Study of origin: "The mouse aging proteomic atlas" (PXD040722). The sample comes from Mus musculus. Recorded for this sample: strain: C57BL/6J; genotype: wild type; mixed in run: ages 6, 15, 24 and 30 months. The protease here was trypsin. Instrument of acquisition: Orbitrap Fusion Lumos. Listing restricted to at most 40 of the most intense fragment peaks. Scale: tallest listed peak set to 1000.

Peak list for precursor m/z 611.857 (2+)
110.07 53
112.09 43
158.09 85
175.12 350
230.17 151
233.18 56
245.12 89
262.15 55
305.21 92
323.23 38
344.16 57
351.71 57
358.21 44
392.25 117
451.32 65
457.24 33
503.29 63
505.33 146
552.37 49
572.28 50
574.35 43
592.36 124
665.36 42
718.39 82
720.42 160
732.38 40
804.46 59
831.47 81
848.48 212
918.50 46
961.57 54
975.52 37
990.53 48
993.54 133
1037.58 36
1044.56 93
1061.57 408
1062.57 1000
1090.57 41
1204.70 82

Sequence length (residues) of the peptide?
Peptide length = 8 residues.

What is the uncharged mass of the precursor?
1221.699 Da, obtained as 2 × (m/z − 1.00728).

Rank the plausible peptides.
[TMTpro]-SLSQQLSR
How sure: almost certain, 99%

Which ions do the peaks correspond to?
175.12 is y1; 848.48 is b5; 720.42 is b4; 505.33 is b2; 592.36 is b3; 392.25 is b1; 305.21 is tag ion; 245.12 is y2-NH3; 158.09 is y1-NH3; 718.39 is y6; 831.47 is y7; 503.29 is y4; 344.16 is internal-SQQ; 262.15 is y2; 961.57 is b6; 358.21 is y3-NH3; 574.35 is b3-H2O; 112.09 is immonium R-NH3; 457.24 is internal-LSQQ

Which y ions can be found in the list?
y1, y2, y4, y6 and y7.